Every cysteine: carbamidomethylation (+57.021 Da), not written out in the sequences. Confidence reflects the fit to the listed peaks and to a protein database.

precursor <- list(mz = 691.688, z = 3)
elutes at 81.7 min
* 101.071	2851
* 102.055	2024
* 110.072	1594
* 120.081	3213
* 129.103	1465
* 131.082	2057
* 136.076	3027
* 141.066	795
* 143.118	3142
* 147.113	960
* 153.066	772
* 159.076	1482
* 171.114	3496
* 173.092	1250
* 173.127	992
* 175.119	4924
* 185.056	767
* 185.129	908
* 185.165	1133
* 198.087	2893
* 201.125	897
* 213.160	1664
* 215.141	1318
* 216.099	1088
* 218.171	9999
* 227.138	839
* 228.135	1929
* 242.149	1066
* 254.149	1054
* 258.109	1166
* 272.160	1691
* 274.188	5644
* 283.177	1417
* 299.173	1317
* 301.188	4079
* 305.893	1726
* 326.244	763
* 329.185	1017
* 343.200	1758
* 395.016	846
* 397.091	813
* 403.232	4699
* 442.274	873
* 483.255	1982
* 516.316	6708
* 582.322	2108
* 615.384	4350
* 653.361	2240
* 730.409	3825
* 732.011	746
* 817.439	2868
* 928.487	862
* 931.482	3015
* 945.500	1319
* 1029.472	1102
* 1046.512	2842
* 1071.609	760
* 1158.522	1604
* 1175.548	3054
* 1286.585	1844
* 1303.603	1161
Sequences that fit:
1. GTGLTAVAVQEDNSDVIEVR 99%
Molecular formula: C86H145N25O34
Calculated monoisotopic mass: 2072.0386 Da
Share of listed intensity explained: 73%
Bond coverage: 14 of 19
Protein match: Sushi domain-containing protein 2 (Susd2, Q9DBX3)
Protein's organism: Mus musculus
Neutral mass: 2072.042 Da
Fragment matches:
mz,ion
516.316,y4
274.188,y2
175.119,y1
403.232,y3
615.384,y5
301.188,a4
730.409,y6
171.114,GL internal
143.118,GL-28 internal
1175.548,y10
931.482,y8
198.087,b3-18
817.439,y7
101.071,imm(Q)
1046.512,y9
653.361,b8-18
582.322,b7-18
131.082,a2
102.055,imm(E)
483.255,b6-18
228.135,VQ internal
1286.585,y11-17
343.200,GLTA internal
272.160,TGL internal
213.160,VI internal
1158.522,y10-17
159.076,b2
215.141,LT internal
299.173,AVQ internal
173.092,TA internal
258.109,QE internal
1303.603,y11
185.165,VI-28 internal
1029.472,y9-17
216.099,b3
242.149,AVA internal
254.149,TGL-18 internal
329.185,b4
141.066,b2-18

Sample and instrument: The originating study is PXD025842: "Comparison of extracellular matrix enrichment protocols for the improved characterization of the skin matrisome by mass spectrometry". organism=Mus musculus. The sample: material: back skin; extract: enzymatic decellularization (phospholipase A2). Proteins were proteolysed with trypsin. Data were collected on Q Exactive HF.